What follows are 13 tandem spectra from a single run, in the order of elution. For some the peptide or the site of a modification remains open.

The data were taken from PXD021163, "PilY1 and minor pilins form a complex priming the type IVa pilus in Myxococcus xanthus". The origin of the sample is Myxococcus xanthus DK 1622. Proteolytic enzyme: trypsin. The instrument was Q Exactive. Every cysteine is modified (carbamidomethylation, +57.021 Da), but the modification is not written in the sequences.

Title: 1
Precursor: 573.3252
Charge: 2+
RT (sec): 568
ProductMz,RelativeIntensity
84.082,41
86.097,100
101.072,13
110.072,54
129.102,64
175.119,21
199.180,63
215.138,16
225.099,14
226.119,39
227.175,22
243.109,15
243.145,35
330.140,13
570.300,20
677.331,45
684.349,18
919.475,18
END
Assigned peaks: 243.109 y2, 330.140 y3, 677.331 y6, 919.475 y8, 227.175 b2, 225.099 y2-H2O, 199.180 a2, 243.145 NK internal, 84.082 Imm-K-NH3, 86.097 Imm-L/I, 110.072 Imm-H
Suggested sequence: LLNKPLHSHS
Assignment confidence: strong, 90%
Modified residues: none | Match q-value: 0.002 | Protein match: PilZ domain-containing protein (MXAN_2528, Q1D9C6) | Protein positions: 123-132

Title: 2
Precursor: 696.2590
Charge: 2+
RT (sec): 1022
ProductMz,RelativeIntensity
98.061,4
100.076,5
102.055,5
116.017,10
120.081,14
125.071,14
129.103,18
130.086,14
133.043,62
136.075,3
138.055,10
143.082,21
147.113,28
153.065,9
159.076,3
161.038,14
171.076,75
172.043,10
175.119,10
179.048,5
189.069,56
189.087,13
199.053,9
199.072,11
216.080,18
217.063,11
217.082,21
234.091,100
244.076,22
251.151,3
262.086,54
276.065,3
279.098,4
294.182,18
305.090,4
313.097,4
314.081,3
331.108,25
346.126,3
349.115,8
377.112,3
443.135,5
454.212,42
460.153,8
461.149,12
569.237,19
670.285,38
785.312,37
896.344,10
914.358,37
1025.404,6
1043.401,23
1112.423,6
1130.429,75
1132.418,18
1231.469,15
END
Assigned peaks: 147.113 y1, 294.182 y2, 454.212 y3, 569.237 y4, 670.285 y5, 785.312 y6, 914.358 y7, 1043.401 y8, 1130.429 y9, 1231.469 y10, 262.086 b2, 349.115 b3, 129.103 y1-H2O, 130.086 y1-NH3, 896.344 y7-H2O, 1112.423 y9-H2O, 244.076 b2-H2O, 331.108 b3-H2O, 460.153 b4-H2O, 133.043 a1, 234.091 a2, 171.076 TS-H2O internal, 189.087 TS internal, 199.072 SE-H2O internal, 217.082 SE internal, 276.065 DC internal, 346.126 SEE internal, 377.112 TDC internal, 461.149 SEED internal, 102.055 Imm-E, 120.081 Imm-F
Suggested sequence: CTSEEDTDCFK
Assignment confidence: very strong, 99%
Modified residues: only the fixed ones | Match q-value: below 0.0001 | Protein match: Lipoprotein (MXAN_7089, Q1CWM1) | Protein positions: 168-178

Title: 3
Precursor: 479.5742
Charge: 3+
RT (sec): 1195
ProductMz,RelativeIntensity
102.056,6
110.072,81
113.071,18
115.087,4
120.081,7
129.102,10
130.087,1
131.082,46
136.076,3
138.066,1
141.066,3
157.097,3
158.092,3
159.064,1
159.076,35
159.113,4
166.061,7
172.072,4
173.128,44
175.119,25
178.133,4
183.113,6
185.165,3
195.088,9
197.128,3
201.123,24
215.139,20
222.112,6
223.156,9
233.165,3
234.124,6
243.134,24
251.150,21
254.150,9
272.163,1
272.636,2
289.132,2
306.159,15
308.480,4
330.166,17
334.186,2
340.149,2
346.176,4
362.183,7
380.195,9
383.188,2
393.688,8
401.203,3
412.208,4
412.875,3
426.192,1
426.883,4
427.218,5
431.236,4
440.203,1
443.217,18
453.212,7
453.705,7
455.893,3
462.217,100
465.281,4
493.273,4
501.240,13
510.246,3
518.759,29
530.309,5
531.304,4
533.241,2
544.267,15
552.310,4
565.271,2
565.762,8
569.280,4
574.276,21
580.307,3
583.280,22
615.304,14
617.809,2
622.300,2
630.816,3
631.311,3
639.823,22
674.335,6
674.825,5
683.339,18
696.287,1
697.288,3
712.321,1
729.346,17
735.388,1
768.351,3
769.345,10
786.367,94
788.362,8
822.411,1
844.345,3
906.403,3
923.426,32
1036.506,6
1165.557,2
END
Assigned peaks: 175.119 y1, 306.159 y2, 443.217 y3, 222.112 y3++, 544.267 y4, 272.636 y4++, 615.304 y5, 729.346 y6, 786.367 y7, 393.688 y7++, 923.426 y8, 462.217 y8++, 1036.506 y9, 518.759 y9++, 1165.557 y10, 583.280 y10++, 639.823 y11++, 426.883 y11+++, 683.339 y12++, 455.893 y12+++, 159.076 b2, 272.163 b3, 401.203 b4, 822.411 b8, 158.092 y1-NH3, 289.132 y2-NH3, 426.192 y3-NH3, 712.321 y6-NH3, 768.351 y7-H2O, 769.345 y7-NH3, 906.403 y8-NH3, 453.212 y8-H2O++, 453.705 y8-NH3++, 510.246 y9-NH3++, 574.276 y10-H2O++, 630.816 y11-H2O++, 631.311 y11-NH3++, 674.335 y12-H2O++, 674.825 y12-NH3++, 141.066 b2-H2O, 254.150 b3-H2O, 131.082 a2, 172.072 GN internal, 173.128 SL-CO internal, 183.113 SL-H2O internal, 195.088 HG internal, 201.123 SL internal, 215.139 LE-CO internal, 223.156 LH-CO internal, 243.134 LE internal, 251.150 LH internal, 330.166 SLE internal, 362.183 ELH-H2O internal, 380.195 ELH internal, 493.273 LELH internal, 102.056 Imm-E, 110.072 Imm-H, 427.218 y11+++ M+1
Suggested sequence: ASLELHGNATHMR
Assignment confidence: very strong, 99%
Modified residues: none | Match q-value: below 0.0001 | Protein match: Ferritin (MXAN_5416, Q1D1B0) | Protein positions: 87-99

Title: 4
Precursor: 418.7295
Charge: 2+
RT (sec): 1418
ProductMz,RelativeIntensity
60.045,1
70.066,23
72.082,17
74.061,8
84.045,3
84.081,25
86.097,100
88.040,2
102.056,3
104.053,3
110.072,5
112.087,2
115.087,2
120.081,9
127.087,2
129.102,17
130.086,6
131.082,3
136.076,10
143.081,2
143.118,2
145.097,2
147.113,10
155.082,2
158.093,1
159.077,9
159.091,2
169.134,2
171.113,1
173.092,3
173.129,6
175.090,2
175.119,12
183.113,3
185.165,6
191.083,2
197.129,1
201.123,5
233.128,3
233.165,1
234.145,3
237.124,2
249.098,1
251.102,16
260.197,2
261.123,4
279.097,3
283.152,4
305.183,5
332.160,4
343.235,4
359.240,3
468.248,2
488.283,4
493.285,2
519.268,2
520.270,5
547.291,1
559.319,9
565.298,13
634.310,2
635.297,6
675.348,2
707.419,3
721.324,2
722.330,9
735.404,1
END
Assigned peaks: 147.113 y1, 234.145 y2, 305.183 y3, 468.248 y4, 565.298 y5, 283.152 y5++, 735.404 y7, 159.077 b2, 129.102 y1-H2O, 130.086 y1-NH3, 547.291 y5-H2O, 74.061 a1, 131.082 a2, 143.118 GL-CO internal, 171.113 GL internal, 233.128 PY-CO internal, 261.123 PY internal, 332.160 PYA internal, 60.045 Imm-S, 70.066 Imm-P, 84.081 Imm-K-NH3, 86.097 Imm-L/I, 136.076 Imm-Y
Suggested sequence: TGLPYASK
Assignment confidence: very strong, 99%
Modified residues: none | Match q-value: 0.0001 | Protein match: M20 (Carboxypeptidase Ss1) subfamily protein (MXAN_5097, Q1D272) | Protein positions: 111-118

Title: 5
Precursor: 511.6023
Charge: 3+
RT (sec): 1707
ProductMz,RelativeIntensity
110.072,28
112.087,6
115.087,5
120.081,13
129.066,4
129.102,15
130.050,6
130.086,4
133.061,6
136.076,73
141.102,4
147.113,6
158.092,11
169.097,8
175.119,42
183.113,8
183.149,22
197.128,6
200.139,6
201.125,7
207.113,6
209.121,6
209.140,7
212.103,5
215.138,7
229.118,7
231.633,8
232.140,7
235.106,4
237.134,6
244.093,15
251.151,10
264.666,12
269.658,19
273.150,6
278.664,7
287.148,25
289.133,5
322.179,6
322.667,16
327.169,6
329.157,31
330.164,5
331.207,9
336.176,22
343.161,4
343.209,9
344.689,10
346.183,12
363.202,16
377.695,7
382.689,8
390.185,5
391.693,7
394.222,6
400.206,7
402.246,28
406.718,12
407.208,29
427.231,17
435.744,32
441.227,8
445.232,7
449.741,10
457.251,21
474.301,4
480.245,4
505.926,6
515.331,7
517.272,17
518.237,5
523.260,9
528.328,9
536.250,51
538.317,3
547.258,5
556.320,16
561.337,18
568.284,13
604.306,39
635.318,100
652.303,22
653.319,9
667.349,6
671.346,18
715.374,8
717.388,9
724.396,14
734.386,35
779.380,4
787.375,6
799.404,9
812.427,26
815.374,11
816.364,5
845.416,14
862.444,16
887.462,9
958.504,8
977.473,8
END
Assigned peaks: 175.119 y1, 407.208 y3, 536.250 y4, 635.318 y5, 734.386 y6, 862.444 y7, 977.473 y8, 329.157 b3, 457.251 b4, 556.320 b5, 278.664 b5++, 671.346 b6, 336.176 b6++, 799.404 b7, 400.206 b7++, 449.741 b8++, 158.092 y1-NH3, 289.133 y2-NH3, 518.237 y4-H2O, 845.416 y7-NH3, 269.658 b5-H2O++, 327.169 b6-H2O++, 391.693 b7-NH3++, 441.227 b8-NH3++, 528.328 a5, 505.926 prec-NH3+++, 330.164 VET internal, 343.161 VDQ internal, 112.087 Imm-R-NH3
Suggested sequence: RGDKVDQVVETMR
Assignment confidence: very strong, 99%
Modified residues: none | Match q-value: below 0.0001 | Protein match: Cystathionine beta-synthase (MXAN_2041, Q1DAQ3) | Protein positions: 347-359

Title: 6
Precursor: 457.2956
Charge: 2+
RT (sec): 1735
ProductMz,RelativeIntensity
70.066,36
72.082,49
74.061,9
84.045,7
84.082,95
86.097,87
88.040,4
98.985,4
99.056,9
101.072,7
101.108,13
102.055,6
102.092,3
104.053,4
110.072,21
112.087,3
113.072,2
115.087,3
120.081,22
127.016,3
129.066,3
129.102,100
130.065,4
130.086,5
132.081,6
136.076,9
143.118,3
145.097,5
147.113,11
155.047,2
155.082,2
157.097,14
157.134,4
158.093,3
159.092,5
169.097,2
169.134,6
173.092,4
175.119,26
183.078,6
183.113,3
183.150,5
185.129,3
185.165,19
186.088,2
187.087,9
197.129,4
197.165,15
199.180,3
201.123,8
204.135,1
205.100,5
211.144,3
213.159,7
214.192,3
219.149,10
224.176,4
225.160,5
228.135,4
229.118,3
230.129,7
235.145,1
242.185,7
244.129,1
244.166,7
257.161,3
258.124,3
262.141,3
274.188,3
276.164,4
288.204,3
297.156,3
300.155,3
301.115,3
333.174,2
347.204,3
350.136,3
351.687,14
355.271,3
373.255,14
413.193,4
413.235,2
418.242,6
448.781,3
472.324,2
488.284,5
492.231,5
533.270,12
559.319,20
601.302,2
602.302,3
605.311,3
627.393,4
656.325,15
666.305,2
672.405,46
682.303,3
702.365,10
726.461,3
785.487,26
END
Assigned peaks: 175.119 y1, 274.188 y2, 373.255 y3, 488.284 y4, 559.319 y5, 672.405 y6, 785.487 y7, 242.185 b2, 355.271 b3, 158.093 y1-NH3, 257.161 y2-NH3, 224.176 b2-H2O, 225.160 b2-NH3, 101.108 a1, 214.192 a2, 448.781 prec-NH3++, 300.155 IAD internal, 72.082 Imm-V, 84.082 Imm-K-NH3, 86.097 Imm-L/I, 88.040 Imm-D, 112.087 Imm-R-NH3
Suggested sequence: KLIADVVR
Assignment confidence: very strong, 99%
Modified residues: none | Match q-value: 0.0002 | Protein match: Inner membrane protein YqiK (MXAN_3571, Q1D6G2) | Protein positions: 349-356

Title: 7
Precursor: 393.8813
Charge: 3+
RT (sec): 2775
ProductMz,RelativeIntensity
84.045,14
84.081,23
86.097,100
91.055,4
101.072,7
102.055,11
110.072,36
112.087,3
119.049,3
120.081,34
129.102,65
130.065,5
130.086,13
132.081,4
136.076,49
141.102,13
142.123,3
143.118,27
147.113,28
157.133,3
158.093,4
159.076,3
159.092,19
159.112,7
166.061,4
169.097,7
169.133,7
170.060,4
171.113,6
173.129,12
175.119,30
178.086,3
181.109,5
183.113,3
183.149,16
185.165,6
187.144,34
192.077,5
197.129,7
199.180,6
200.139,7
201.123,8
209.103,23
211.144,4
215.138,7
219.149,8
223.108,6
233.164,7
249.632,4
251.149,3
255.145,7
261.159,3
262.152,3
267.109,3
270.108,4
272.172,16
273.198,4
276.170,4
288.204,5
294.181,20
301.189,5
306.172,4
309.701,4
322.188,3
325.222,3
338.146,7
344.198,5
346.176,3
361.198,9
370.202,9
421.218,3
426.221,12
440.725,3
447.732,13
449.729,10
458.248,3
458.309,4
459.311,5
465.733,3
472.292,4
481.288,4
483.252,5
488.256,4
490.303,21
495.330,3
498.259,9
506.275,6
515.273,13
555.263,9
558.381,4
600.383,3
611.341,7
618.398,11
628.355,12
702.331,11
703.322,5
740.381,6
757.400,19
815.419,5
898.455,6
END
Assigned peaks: 175.119 y1, 361.198 y2, 498.259 y3, 249.632 y3++, 611.341 y4, 306.172 y4++, 740.381 y5, 421.218 y6++, 898.455 y7, 449.729 y7++, 506.275 y8++, 370.202 y9+++, 169.097 b2, 158.093 y1-NH3, 440.725 y7-H2O++, 141.102 a2, 84.045 Imm-E-H2O, 86.097 Imm-L/I, 102.055 Imm-E, 110.072 Imm-H, 112.087 Imm-R-NH3, 159.092 Imm-W
Suggested sequence: APLGTELHWR
Assignment confidence: very strong, 99%
Modified residues: none | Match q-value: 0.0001 | Protein match: ImpG/VasA (MXAN_4811, Q1D301) | Protein positions: 445-454
Likely co-fragmented peptide: TLAHELGWPR, charge 3, m/z 393.88; its peaks: 215.138 b2, 272.172 y2, 458.248 y3, 515.273 y4, 628.355 y5, 757.400 y6

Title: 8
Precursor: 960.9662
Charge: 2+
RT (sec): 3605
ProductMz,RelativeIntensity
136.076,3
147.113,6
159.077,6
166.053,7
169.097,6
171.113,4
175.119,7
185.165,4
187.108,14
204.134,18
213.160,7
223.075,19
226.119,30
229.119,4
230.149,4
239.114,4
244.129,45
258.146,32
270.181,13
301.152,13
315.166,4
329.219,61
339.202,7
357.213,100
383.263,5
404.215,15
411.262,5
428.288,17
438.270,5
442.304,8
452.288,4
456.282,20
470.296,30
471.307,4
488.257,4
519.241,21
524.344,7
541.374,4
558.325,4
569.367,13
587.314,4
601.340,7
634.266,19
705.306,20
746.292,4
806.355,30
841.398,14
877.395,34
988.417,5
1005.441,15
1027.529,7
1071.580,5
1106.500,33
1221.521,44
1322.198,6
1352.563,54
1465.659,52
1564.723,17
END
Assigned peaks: 147.113 y1, 204.134 y2, 404.215 y4, 519.241 y5, 634.266 y6, 705.306 y7, 806.355 y8, 877.395 y9, 1005.441 y10, 1106.500 y11, 1221.521 y12, 1352.563 y13, 1465.659 y14, 1564.723 y15, 187.108 b2, 244.129 b3, 357.213 b4, 456.282 b5, 569.367 b6, 315.166 y3-H2O, 988.417 y10-NH3, 169.097 b2-H2O, 226.119 b3-H2O, 339.202 b4-H2O, 438.270 b5-H2O, 329.219 a4, 428.288 a5, 541.374 a6, 171.113 GL internal, 185.165 LV-CO internal, 213.160 LV internal, 258.146 SGL internal, 270.181 GLV internal, 301.152 TQA internal, 383.263 GLVL internal
Suggested sequence: VSGLVLMDTQATADDAEGK
Assignment confidence: very strong, 99%
Modified residues: none | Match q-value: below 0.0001 | Protein match: Hydrolase, alpha/beta fold family (MXAN_3278, Q1D796) | Protein positions: 110-128

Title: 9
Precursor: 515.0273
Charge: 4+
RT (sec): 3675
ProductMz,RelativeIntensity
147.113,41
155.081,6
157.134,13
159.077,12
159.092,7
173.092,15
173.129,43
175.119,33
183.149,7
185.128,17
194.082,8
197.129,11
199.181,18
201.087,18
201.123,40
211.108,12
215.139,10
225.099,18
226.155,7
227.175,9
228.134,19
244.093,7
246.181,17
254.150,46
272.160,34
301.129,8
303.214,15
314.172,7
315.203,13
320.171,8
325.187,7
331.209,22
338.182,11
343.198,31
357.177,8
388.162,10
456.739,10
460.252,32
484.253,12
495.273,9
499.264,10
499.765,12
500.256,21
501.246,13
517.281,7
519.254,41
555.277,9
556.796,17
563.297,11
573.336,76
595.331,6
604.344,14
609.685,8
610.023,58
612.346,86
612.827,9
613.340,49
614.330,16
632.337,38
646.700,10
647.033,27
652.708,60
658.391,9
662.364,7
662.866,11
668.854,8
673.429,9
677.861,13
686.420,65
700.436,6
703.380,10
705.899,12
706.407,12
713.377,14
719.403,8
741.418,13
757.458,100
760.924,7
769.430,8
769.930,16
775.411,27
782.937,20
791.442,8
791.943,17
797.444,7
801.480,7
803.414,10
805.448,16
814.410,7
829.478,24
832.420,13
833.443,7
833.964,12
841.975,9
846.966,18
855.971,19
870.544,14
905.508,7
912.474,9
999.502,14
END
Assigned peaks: 147.113 y1, 303.214 y2, 612.346 y5, 775.411 y6, 912.474 y7, 456.739 y7++, 999.502 y8, 500.256 y8++, 556.796 y9++, 613.340 y10++, 677.861 y11++, 713.377 y12++, 769.930 y13++, 519.254 b5, 632.337 b6, 703.380 b7, 832.420 b8, 668.854 y11-H2O++, 760.924 y13-H2O++, 501.246 b5-H2O, 614.330 b6-H2O, 814.410 b8-H2O, 604.344 a6, 244.093 DAG internal, 314.172 IAE internal, 320.171 ISH-H2O internal, 338.182 ISH internal, 357.177 DAGI internal, 388.162 SHY internal
Suggested sequence: KFDAGIAEIISHYPPDRK
Assignment confidence: very strong, 99%
Modified residues: none | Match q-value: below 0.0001 | Protein match: NADH dehydrogenase I, E subunit (MXAN_1086, Q1DDC7) | Protein positions: 13-30
Likely co-fragmented peptide: ASIAILEGVR, charge 2, m/z 514.81; its peaks: 159.077 b2, 175.119 y1, 272.160 b3, 331.209 y3, 343.198 b4, 460.252 y4, 573.336 y5, 686.420 y6, 757.458 y7, 870.544 y8

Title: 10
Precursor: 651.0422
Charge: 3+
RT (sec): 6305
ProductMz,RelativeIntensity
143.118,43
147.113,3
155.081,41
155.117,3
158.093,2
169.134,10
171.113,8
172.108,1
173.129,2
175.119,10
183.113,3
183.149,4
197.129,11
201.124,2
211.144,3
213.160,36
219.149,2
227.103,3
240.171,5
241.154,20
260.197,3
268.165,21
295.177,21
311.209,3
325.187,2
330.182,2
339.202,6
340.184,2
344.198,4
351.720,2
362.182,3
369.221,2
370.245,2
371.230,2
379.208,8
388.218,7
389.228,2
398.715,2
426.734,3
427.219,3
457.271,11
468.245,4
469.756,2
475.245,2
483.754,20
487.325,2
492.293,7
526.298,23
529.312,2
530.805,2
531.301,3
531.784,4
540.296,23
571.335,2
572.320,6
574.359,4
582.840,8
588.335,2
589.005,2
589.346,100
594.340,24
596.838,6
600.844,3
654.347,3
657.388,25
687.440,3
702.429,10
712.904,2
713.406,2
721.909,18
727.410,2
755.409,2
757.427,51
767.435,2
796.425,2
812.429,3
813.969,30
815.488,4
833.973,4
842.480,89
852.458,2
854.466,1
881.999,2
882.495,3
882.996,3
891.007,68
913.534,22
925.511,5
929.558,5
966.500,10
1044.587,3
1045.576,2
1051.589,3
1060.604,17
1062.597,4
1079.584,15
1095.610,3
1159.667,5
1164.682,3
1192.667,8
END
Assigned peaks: 175.119 y1, 379.208 y3, 492.293 y4, 589.346 y5, 295.177 y5++, 702.429 y6, 351.720 y6++, 929.558 y8, 1044.587 y9, 600.844 y10++, 657.388 y11++, 721.909 y12++, 757.427 y13++, 813.969 y14++, 842.480 y15++, 891.007 y16++, 594.340 y16+++, 171.113 b2, 268.165 b3, 325.187 b4, 158.093 y1-NH3, 362.182 y3-NH3, 572.320 y5-NH3, 712.904 y12-H2O++, 833.973 y15-NH3++, 881.999 y16-H2O++, 882.495 y16-NH3++, 143.118 a2, 240.171 a3, 155.081 PG internal, 183.149 IP-CO internal, 211.144 IP internal, 339.202 PGLA internal, 468.245 PGLAE internal, 713.406 y12-H2O++ M+1, 882.996 y16-NH3++ M+1
Suggested sequence: GIPGLAELRDNLLPLGFR
Assignment confidence: very strong, 99%
Modified residues: none | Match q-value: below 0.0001 | Protein match: Non-haem dioxygenase N-terminal domain-containing protein (MXAN_7307, Q1CW03) | Protein positions: 142-159

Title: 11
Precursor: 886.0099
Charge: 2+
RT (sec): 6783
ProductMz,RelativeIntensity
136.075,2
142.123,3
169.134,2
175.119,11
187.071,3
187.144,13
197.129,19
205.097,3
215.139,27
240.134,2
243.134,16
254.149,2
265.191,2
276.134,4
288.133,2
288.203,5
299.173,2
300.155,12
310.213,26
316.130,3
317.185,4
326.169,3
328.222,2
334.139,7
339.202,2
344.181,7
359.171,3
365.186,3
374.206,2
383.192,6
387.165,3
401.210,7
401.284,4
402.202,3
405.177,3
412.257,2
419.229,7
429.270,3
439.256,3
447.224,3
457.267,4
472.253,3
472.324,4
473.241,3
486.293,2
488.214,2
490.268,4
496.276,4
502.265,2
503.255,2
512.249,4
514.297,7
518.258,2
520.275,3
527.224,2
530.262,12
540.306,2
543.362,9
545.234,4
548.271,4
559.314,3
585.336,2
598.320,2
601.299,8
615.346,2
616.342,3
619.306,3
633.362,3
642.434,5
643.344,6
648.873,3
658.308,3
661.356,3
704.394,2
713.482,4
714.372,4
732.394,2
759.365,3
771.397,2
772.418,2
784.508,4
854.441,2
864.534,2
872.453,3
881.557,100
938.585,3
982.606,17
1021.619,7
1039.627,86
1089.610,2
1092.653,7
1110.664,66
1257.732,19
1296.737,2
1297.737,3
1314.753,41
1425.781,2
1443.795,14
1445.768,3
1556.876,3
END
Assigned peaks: 175.119 y1, 288.203 y2, 401.284 y3, 472.324 y4, 543.362 y5, 642.434 y6, 784.508 y8, 881.557 y9, 982.606 y10, 1039.627 y11, 1110.664 y12, 1257.732 y13, 1314.753 y14, 1443.795 y15, 1556.876 y16, 215.139 b2, 328.222 b3, 457.267 b4, 661.356 b6, 732.394 b7, 864.534 y9-NH3, 1021.619 y11-H2O, 1092.653 y12-H2O, 1296.737 y14-H2O, 1297.737 y14-NH3, 648.873 y14-H2O++, 1425.781 y15-H2O, 197.129 b2-H2O, 310.213 b3-H2O, 439.256 b4-H2O, 496.276 b5-H2O, 643.344 b6-H2O, 771.397 b8-H2O, 872.453 b9-H2O, 187.144 a2, 429.270 a4, 633.362 a6, 704.394 a7, 187.071 EG internal, 205.097 GF internal, 240.134 PAA internal, 243.134 LE internal, 276.134 GFA internal, 300.155 LEG internal, 316.130 EGF-H2O internal, 326.169 TLE-H2O internal, 334.139 EGF internal, 339.202 PAAV internal, 344.181 TLE internal, 405.177 EGFA internal, 447.224 LEGF internal
Suggested sequence: LTLEGFAGTPAAVAALLR
Assignment confidence: very strong, 99%
Modified residues: none | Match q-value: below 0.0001 | Protein match: WD domain G-beta repeat/PBS lyase HEAT-like repeat protein (MXAN_0142, Q1DFZ8) | Protein positions: 1291-1308

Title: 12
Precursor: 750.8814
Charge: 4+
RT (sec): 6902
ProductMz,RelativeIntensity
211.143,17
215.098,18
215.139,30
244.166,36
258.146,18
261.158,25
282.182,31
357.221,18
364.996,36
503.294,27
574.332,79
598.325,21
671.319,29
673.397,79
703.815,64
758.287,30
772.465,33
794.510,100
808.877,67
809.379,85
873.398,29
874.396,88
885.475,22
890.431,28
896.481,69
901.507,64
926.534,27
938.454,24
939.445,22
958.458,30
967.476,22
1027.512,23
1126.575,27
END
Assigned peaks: 503.294 y4, 574.332 y5, 673.397 y6, 772.465 y7, 901.507 y8, 703.815 b13++, 808.877 b15++, 874.396 b16++, 211.143 PL internal, 258.146 VAS internal, 282.182 PAL internal, 809.379 b15++ M+1
Suggested sequence: M[+15.9949]PAPHAFHSADVEPLMPALAEVVASLQR
Assignment confidence: strong, 90%
Modified residues: oxidation on M1 | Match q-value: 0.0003 | Protein match: Non-ribosomal peptide synthetase/polyketide synthase (MXAN_3779, Q1D5W2) | Protein positions: 7140-7167

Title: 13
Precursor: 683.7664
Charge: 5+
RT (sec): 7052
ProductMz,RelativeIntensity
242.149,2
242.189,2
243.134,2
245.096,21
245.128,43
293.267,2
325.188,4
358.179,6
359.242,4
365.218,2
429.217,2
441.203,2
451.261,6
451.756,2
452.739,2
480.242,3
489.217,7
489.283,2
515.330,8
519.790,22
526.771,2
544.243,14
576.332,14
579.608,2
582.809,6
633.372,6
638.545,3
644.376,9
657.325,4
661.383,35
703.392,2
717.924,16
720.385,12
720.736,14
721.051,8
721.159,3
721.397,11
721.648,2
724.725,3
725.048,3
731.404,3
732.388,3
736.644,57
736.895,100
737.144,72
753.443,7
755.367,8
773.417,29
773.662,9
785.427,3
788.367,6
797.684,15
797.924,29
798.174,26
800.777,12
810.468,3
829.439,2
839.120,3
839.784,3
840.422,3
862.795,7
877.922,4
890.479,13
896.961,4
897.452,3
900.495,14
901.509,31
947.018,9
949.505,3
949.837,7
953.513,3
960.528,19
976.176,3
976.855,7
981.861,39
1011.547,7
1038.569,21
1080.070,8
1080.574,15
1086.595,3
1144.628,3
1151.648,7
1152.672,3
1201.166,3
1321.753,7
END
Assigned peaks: 359.242 y3, 515.330 y5, 644.376 y6, 773.417 y7, 901.509 y8, 451.261 y8++, 1038.569 y9, 519.790 y9++, 1151.648 y10, 576.332 y10++, 1321.753 y12, 661.383 y12++, 717.924 y13++, 753.443 y14++, 810.468 y15++, 890.479 y16++, 947.018 y17++, 1011.547 y18++, 1080.070 y19++, 720.385 y19+++, 800.777 y21+++, 839.120 y22+++, 862.795 y23+++, 900.495 y24+++, 949.505 y25+++, 981.861 y26+++, 325.188 b3, 829.439 b7, 242.149 ALG internal, 358.179 PM[+15.9949]L internal, 429.217 PM[+15.9949]LA internal, 489.217 PFPM[+15.9949] internal, 544.243 PM[+15.9949]LAD internal, 657.325 PM[+15.9949]LADI internal, 949.837 y25+++ M+1, 1080.574 y19++ M+1
Suggested sequence: NLPFPM[+15.9949]LADIKHELCNALGILHKEEGVALR
Assignment confidence: weak, 50%
Lower-ranked matches: NLPFPM[+15.9949]LADLKHELCNALGILHKEEGVALR - weak, 50%